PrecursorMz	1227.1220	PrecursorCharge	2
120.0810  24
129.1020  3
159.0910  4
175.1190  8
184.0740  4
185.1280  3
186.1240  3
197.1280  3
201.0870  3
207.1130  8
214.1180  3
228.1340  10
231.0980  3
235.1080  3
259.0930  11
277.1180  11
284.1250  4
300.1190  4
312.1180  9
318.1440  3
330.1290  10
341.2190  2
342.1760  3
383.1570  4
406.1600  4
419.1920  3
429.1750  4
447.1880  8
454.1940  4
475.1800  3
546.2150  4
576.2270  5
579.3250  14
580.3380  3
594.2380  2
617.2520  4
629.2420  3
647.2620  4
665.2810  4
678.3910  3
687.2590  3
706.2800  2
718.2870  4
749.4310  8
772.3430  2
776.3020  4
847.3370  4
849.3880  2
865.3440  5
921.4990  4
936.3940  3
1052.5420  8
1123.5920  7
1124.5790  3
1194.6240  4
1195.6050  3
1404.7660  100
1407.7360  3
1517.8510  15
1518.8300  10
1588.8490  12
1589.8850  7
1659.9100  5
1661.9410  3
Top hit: ETSFEEAAALPLAAMTAAVGLFSR [probable]
PTMs: none; Molecular formula: C109H173N27O35S; Intensity explained: 73%; Bonds covered: 14 of 23; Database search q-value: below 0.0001; From protein: Enoyl reductase (ER) domain-containing protein (NCU06080, Q7S492); Species: Neurospora crassa
Fragment assignments: 175.1190 y1, 579.3250 y5, 678.3910 y6, 749.4310 y7, 921.4990 y9, 1052.5420 y10, 1123.5920 y11, 1194.6240 y12, 1404.7660 y14, 1517.8510 y15, 1659.9100 y17, 231.0980 b2, 594.2380 b5, 865.3440 b8, 936.3940 b9, 300.1190 b3-H2O, 447.1880 b4-H2O, 576.2270 b5-H2O, 776.3020 b7-H2O, 847.3370 b8-H2O, 185.1280 int(AL), 201.0870 int(EA), 207.1130 int(SF-CO), 214.1180 int(AAA), 228.1340 int(AVG), 235.1080 int(SF), 259.0930 int(EE), 277.1180 int(FE), 312.1180 int(EEA-H2O), 330.1290 int(EEA), 341.2190 int(AVGL), 406.1600 int(FEE), 120.0810 F immonium

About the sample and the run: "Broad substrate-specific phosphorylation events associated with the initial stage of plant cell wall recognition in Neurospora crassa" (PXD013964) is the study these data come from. The sample was obtained from Neurospora crassa. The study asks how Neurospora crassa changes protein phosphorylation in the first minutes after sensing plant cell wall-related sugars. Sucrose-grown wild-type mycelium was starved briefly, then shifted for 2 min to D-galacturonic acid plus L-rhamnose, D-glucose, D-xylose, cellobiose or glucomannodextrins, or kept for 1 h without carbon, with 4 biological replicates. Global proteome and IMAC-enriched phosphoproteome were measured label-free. The sample: strain: FGSC 2489; genotype: wild type; medium: Vogel's salts, pre-grown on 2% sucrose; treatment: D-galacturonic acid + L-rhamnose; dose: 1 mM each; time: 2 minute. Digestion enzyme: trypsin. The experiment used Q Exactive as its mass spectrometer.